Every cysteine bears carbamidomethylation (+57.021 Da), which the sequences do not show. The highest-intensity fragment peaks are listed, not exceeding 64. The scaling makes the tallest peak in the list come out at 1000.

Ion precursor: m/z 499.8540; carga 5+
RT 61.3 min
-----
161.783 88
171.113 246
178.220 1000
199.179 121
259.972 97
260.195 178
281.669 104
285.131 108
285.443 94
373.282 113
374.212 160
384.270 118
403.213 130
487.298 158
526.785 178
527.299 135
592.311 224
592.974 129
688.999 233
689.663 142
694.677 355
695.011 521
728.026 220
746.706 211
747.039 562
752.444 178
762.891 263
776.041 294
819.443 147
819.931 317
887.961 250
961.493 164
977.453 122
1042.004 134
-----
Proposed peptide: VASGVCFHLFTSHHYNHQLLK
Match probability: 0.99
Other possibilities: none close
Modifications: only the fixed ones
Chemical formula: C114H167N33O29S
Monoisotopic mass: 2494.2328 Da
Mass error: +0.3 ppm
Matched intensity: 38%
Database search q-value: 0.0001
Observed mass: 2494.234 Da
Order not shown by the fragments: V1-A2, G4-V5, H8-L9, F10-H13, H14-Y15, N16-Q18, L20-K21
What each peak is: b2 (171.11); y2 (260.20); y3 (373.28); y8^2+ (526.79); y14^3+ (592.31); y16^3+ (694.68); y16^3+ isotope (695.01); y18^3+ (746.71); y6 (752.44); y12^2+ (762.89); y14^2+ (887.96); y15^2+ (961.49)

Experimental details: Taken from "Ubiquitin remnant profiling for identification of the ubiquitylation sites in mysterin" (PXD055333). The sample originates from Homo sapiens. Conditions of this sample: strain: HEK293T; material: cells; genotype: mysterin RING finger and RZ finger mutant (H4014N/H4509A) overexpression; extract: K-ε-GG ubiquitin remnant peptide enrichment. Digestion of the proteins employed trypsin. Acquisition details: instrument Orbitrap Fusion Lumos, fragmentation HCD.